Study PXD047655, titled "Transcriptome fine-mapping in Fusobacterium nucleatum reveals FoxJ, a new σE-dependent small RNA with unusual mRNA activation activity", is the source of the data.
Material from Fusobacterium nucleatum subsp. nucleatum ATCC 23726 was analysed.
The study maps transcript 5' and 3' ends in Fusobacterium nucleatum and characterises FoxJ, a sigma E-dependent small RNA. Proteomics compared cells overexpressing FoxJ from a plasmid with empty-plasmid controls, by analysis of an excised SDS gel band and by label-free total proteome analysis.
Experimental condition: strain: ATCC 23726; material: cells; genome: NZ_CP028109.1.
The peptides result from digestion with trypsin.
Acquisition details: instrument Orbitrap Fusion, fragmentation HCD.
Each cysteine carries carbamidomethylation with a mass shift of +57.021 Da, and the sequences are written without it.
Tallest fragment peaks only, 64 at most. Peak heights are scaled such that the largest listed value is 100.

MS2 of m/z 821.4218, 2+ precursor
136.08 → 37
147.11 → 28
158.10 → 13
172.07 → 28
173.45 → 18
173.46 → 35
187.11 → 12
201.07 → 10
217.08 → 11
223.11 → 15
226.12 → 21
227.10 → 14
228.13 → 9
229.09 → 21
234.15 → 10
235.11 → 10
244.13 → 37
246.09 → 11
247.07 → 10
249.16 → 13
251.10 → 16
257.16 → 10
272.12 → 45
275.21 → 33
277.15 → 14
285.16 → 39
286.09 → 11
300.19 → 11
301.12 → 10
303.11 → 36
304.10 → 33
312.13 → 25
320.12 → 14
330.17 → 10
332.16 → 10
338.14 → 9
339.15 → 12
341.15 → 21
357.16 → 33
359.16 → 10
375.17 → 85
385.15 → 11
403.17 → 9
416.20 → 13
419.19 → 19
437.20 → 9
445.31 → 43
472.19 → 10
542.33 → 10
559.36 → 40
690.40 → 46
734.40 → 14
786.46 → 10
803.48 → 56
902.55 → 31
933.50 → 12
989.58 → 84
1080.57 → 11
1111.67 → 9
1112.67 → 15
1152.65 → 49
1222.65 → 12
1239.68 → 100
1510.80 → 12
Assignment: MN(+0.98)GVSYSVLMNGLKK (98%)
Modified residues: deamidation on N2 | Calculated monoisotopic mass: 1640.8266 Da | Error: +1.5 ppm | Explained intensity: 74% | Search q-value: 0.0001 | Source protein: Large ribosomal subunit protein bL20 (rplT, Q8RGH2) | Protein's organism: Fusobacterium nucleatum | Measured neutral mass: 1640.829 Da | Order not shown by the fragments: G12-L13
Peak identities:
  1239.68 y11
  375.17 a4
  989.58 y9
  803.48 y7
  1152.65 y10
  690.40 y6
  272.12 internal N(+0.98)GV
  445.31 y4
  559.36 y5
  285.16 internal NGL
  136.08 imm Y
  244.13 internal GVS
  303.11 internal MNG
  304.10 b3
  275.21 y2
  902.55 y8
  172.07 internal NG
  147.11 y1
  226.12 internal GVS-H2O
  251.10 internal SY
  223.11 internal SY-CO
  320.12 internal SYS-H2O
  416.20 internal LMNG
  187.11 internal VS
  1222.65 y11-NH3
  1510.80 y14
  246.09 internal MN
  300.19 internal SVL
  385.15 b4-H2O
  286.09 b3-H2O
  359.16 internal N(+0.98)GVS
  542.33 y5-NH3
  786.46 y7-NH3
  472.19 b5-H2O
  247.07 b2
  338.14 internal SYS
  403.17 b4
  437.20 internal VSYS